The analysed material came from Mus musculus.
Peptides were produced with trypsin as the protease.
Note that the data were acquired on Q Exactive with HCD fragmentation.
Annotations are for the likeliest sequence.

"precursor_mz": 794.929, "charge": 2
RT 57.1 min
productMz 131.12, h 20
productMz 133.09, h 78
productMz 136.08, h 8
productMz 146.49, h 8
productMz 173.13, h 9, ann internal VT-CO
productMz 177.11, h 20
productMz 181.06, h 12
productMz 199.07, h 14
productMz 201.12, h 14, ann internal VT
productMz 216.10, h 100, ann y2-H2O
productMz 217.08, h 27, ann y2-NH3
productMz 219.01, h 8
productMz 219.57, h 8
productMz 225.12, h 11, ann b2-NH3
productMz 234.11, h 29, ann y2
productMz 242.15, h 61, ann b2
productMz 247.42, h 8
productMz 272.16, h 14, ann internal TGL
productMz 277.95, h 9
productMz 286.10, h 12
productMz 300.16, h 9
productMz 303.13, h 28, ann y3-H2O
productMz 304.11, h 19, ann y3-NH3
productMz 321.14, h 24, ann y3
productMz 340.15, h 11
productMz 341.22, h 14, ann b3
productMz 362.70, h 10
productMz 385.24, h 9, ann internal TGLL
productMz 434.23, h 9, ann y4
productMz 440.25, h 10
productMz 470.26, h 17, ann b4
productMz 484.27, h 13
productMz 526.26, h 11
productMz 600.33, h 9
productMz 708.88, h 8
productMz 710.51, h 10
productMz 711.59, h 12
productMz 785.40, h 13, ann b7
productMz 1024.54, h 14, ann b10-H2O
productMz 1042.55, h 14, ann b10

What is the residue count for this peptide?
It has 15 residues.

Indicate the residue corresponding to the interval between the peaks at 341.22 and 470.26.
For a gap of 129.04, the match is glutamate (E), with residue mass 129.04.

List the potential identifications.
* LQVELDSVTGLLSQS (high, 99%)

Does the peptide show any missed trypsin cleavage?
No missed sites.